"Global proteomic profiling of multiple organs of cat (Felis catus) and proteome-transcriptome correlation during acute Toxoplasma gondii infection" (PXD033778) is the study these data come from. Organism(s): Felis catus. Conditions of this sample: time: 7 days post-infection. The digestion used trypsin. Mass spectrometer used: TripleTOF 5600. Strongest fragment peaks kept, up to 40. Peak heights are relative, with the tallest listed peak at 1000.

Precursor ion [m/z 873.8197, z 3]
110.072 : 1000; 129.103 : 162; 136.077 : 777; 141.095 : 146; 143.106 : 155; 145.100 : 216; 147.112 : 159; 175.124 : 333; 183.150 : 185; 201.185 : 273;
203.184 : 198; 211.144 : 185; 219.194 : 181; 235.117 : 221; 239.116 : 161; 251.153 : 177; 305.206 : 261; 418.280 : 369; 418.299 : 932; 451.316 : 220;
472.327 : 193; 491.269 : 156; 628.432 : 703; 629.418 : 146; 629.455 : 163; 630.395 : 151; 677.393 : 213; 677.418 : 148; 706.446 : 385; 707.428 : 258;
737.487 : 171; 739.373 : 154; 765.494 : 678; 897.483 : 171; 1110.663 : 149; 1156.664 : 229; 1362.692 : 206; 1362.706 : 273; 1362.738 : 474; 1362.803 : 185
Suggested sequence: (itraq8)-LPLHLYDTPGSTYNLQILTR
Chance of being right: 90%
Could also be: nothing close
Modifications: an iTRAQ 8-plex tag on the N-terminus
Theoretical neutral mass: 2618.4375 Da
Error: -0.1 ppm
Matched intensity: 47%
Protein: E3 ubiquitin-protein ligase (HECTD1, A0ABI7Z9K0)
Precursor neutral mass: 2618.437 Da
Annotated peaks:
* 110.072 = imm. H
* 136.077 = imm. Y
* 183.150 = internal PL-CO
* 211.144 = internal PL
* 418.299 = b(1)
* 628.432 = b(3)
* 630.395 = y(5)
* 739.373 = internal PLHLYD
* 765.494 = b(4)
* 1156.664 = b(7)
* 1362.738 = y(12)